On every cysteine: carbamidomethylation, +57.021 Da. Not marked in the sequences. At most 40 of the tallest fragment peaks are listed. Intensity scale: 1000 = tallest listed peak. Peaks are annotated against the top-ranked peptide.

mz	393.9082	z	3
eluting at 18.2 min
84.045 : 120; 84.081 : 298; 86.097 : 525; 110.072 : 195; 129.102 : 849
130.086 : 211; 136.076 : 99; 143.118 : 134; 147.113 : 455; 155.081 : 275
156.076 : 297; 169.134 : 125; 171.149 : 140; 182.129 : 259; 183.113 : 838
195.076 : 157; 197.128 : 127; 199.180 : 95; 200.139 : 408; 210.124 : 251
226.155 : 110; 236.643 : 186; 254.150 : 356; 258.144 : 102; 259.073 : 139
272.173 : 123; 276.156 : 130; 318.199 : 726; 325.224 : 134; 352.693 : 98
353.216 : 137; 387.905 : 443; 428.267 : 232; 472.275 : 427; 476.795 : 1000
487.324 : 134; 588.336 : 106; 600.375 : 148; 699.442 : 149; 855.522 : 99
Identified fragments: 147.113 -> y1 | 276.156 -> y2 | 472.275 -> y4 | 236.643 -> y4^2 | 600.375 -> y5 | 699.442 -> y6 | 855.522 -> y8 | 428.267 -> y8^2 | 476.795 -> y9^2 | 318.199 -> y9^3 | 129.102 -> y1-H2O | 130.086 -> y1-NH3 | 258.144 -> y2-H2O | 210.124 -> b2-H2O | 200.139 -> a2 | 387.905 -> p-H2O^3 | 254.150 -> int. VPG | 325.224 -> int. VKP | 353.216 -> int. VPGV | 84.045 -> E-H2O immonium | 84.081 -> K-NH3 immonium
Candidate sequences:
1. QVPGVVKPVEK: confident
Mods: none | Molecular formula: C54H94N14O15 | Theoretical neutral mass: 1178.7023 Da | Precursor mass error: +0.4 ppm | Share of listed intensity explained: 63% | Backbone bonds with an ion: 7 of 10 | From protein: acetyl-CoA C-acyltransferase (PSYICH_LOCUS14316, A0A9P0DD85) | Location: 263-273 | Organism: Psylliodes chrysocephalus | Measured neutral mass: 1178.703 Da | Termini: one end was not made by the enzyme | Residues the ladder does not order: Q1-V2, G4-V5, P8-V9

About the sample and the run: The sample is from Psylliodes chrysocephalus. The sample: material: whole body, adult females (pool of 4). The digest was prepared with trypsin. For these measurements the instrument was Q Exactive and fragmentation was done by HCD.